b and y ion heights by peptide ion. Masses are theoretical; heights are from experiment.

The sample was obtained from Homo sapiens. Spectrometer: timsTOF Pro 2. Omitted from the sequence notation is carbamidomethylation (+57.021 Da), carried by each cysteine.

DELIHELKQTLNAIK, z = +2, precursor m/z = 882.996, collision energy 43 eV
245.077	71	b2
331.234	55	y3
358.161	100	b3
445.277	100	y4
471.245	37	b4
608.304	81	b5
737.346	39	b6
850.430	51	b7
915.562	62	y8
978.525	25	b8
1157.689	21	y10
1505.796	36	b13

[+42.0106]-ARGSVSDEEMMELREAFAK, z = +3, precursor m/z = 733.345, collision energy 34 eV
270.156	23	b2
300.659	40	b6++
365.218	27	y3
414.210	12	b4
417.745	25	y7++
422.693	5	b8++
436.255	22	y4
487.215	39	b9++
513.278	31	b5
547.787	27	y9++
552.735	30	b10++
565.298	5	y5
600.310	16	b6
613.307	49	y10++
618.255	17	b11++
677.828	35	y11++
715.337	32	b7
721.399	21	y6
742.350	24	y12++
799.863	20	y13++
817.369	33	b14++
834.483	22	y7
843.379	26	y14++
844.380	18	b8
881.890	23	b15++
892.913	18	y15++
917.409	43	b16++
936.429	8	y16++
963.526	18	y8
964.940	24	y17++
973.422	42	b9
990.943	100	b17++
1026.462	82	b18++
1094.566	13	y9
1104.463	22	b10
1225.607	23	y10
1235.503	5	b11
1354.649	24	y11
1364.546	9	b12
1483.692	9	y12

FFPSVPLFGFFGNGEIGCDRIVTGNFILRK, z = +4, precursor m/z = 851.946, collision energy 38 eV
295.144	26	b2
529.382	51	y4
578.297	33	b5
675.350	23	b6
676.450	33	y5
796.440	40	y13++
824.951	53	y14++
847.515	68	y7
881.493	57	y15++
946.015	4	y16++
974.525	52	y17++
1060.057	100	y19++
1133.592	33	y20++
1139.592	26	b10
1235.637	40	y22++

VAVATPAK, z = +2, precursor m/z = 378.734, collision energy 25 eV
218.150	12	y2
315.203	69	y3
341.218	2	b4
416.250	23	y4
487.287	47	y5
586.356	100	y6
610.356	14	b7
657.393	73	y7

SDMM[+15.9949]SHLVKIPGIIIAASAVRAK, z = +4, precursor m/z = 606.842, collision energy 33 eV
387.235	87	y8++
443.777	48	y9++
500.319	47	y10++
544.357	52	y5
556.861	44	y11++
579.786	56	b10++
631.389	48	y6
633.898	60	y13++
656.823	23	b12++
702.426	41	y7
705.233	39	b6
713.365	55	b13++
769.907	28	b14++
773.463	100	y8
804.022	28	y16++
818.317	43	b7
826.449	40	b15++
861.968	71	b16++
886.547	58	y9
917.386	34	b8
999.631	52	y10
1045.480	19	b9
1112.715	12	y11
1158.565	32	b10
1169.736	31	y12

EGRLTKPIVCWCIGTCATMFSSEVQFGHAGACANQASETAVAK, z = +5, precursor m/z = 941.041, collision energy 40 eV
388.255	80	y4
577.821	86	b10++
625.296	67	y12++
689.325	33	y14++
705.378	56	y7
776.415	62	y8
886.453	59	b15++
895.418	57	y18++
904.473	28	y9
959.447	69	y19++
1018.516	65	y10
1052.510	44	b18++
1073.503	82	y21++
1089.553	26	y11
1117.019	75	y22++
1118.031	60	b19++
1160.535	95	y23++
1234.069	100	y24++
1235.081	57	b21++
1343.118	65	b23++
1544.682	55	y30++

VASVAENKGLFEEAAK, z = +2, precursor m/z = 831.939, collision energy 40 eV
289.187	61	y3
357.213	83	b4
418.230	100	y4
428.250	55	b5
547.272	91	y5
557.293	63	b6
694.341	95	y6
799.431	39	b8
807.425	79	y7
856.452	77	b9
864.446	92	y8
969.536	40	b10
992.541	46	y9
1106.584	23	y10
1116.605	83	b11
1235.627	69	y11
1306.664	12	y12
1374.690	45	b13
1405.732	22	y13
1445.727	41	b14